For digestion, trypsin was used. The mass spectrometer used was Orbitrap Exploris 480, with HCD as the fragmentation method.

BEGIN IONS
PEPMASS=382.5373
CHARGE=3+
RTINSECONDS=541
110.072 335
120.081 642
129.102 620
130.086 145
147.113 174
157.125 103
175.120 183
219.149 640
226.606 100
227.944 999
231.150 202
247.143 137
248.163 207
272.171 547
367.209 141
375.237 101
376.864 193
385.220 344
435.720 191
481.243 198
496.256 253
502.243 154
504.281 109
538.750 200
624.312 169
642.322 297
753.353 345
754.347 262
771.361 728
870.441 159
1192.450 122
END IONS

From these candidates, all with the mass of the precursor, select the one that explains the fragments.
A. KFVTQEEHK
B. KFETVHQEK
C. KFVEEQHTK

Best fit: C

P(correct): 99%
Labelled peaks: 771.361 = y6; 120.081 = imm F; 219.149 = int FV-CO; 129.102 = y1-H2O; 753.353 = y6-H2O; 385.220 = y3; 110.072 = imm H; 642.322 = y5; 754.347 = y6-NH3; 496.256 = y4-NH3; 248.163 = y2; 376.864 = precursor-NH3+++; 435.720 = y7++; 147.113 = y1; 624.312 = y5-H2O; 870.441 = y7; 130.086 = y1-NH3; 367.209 = y3-H2O; 247.143 = int FV; 504.281 = b4; 375.237 = b3